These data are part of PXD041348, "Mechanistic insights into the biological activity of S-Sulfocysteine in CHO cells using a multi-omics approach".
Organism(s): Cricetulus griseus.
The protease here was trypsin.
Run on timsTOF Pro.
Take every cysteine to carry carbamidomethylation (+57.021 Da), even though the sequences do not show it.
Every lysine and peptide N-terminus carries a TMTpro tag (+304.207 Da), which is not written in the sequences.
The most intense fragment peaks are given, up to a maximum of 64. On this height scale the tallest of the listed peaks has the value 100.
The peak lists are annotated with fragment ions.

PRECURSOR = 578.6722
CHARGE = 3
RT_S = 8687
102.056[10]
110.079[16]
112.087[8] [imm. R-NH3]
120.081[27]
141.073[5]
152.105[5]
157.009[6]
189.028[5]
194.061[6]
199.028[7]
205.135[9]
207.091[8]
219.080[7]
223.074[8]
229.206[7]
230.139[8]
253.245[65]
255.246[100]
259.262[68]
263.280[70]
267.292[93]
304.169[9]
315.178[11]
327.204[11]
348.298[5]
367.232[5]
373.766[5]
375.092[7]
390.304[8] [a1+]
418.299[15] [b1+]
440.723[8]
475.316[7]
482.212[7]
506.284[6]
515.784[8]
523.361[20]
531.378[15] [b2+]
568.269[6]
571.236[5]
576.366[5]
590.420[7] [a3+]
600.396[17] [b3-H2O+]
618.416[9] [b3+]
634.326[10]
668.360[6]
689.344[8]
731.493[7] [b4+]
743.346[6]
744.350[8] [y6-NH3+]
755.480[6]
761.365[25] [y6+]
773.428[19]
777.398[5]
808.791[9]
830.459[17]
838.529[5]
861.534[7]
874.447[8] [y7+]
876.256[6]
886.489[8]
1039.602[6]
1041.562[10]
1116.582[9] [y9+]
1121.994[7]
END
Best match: LLSLELQEELSR [85%] / ILSLSGAPCRLSR [5%]
The fragments do not clearly separate these candidates.
PTMs: only the fixed ones; Monoisotopic mass: 1732.9896 Da; Share of listed intensity explained: 15%; Backbone bonds with an ion: 6 of 11; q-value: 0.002; Observed mass: 1732.995 Da